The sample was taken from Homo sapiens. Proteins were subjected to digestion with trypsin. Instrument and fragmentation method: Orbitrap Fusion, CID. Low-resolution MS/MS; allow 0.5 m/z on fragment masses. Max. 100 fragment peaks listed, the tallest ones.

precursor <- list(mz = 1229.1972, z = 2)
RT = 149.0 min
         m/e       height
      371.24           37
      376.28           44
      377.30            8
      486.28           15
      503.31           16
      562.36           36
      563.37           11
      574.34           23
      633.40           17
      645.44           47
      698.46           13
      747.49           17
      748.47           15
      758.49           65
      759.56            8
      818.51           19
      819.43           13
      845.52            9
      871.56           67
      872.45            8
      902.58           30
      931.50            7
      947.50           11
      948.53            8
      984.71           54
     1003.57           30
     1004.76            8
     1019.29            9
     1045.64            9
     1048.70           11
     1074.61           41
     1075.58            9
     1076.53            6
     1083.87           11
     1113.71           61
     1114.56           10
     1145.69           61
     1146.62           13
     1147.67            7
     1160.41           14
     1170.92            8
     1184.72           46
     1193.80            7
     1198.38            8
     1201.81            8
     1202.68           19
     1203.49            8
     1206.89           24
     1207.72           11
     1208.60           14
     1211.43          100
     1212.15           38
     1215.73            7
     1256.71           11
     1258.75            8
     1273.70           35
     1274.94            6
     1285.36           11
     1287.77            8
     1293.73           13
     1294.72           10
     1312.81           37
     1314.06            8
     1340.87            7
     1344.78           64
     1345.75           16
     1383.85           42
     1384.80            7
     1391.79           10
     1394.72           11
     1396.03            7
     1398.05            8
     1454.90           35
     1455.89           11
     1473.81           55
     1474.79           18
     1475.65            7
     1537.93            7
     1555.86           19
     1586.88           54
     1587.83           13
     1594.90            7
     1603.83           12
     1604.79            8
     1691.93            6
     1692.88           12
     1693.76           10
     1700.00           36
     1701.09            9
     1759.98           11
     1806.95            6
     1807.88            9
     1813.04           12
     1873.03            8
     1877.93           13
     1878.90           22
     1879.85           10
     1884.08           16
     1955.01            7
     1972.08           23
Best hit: [TMT6plex]-ATTAALLLEAQAATGFLVDPVR - 99%
Modified residues: a TMT 6/10/11-plex tag on the N-terminus; Precursor error: -1.8 ppm; Explained intensity: 62%; Backbone bonds with an ion: 17 of 21; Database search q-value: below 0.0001; Neutral mass: 2456.380 Da
Identified fragments: 871.56 -> b7, 758.49 -> b6, 1344.78 -> y13, 1113.71 -> b9, 1145.69 -> y11, 1473.81 -> y14, 1586.88 -> y15, 984.71 -> b8, 645.44 -> b5, 1184.72 -> b10, 1383.85 -> b12, 1074.61 -> y10, 1312.81 -> b11, 371.24 -> y3, 1700.00 -> y16, 1454.90 -> b13, 1273.70 -> y12, 902.58 -> y8, 1003.57 -> y9, 1972.08 -> b18, 574.34 -> b4, 1555.86 -> b14, 1474.79 -> y14 isotope, 1345.75 -> y13 isotope, 1884.08 -> y18, 503.31 -> b3, 486.28 -> y4, 698.46 -> y6, 1587.83 -> y15 isotope, 1146.62 -> y11 isotope, 1813.04 -> y17, 1455.89 -> b13 isotope, 1759.98 -> b16, 1256.71 -> y12-NH3, 1114.56 -> b9 isotope, 845.52 -> y7, 1075.58 -> y10 isotope, 1701.09 -> y16 isotope, 759.56 -> b6 isotope, 872.45 -> b7 isotope, 1873.03 -> b17, 1004.76 -> y9 isotope, 1537.93 -> b14-H2O, 1384.80 -> b12 isotope, 1594.90 -> b15-H2O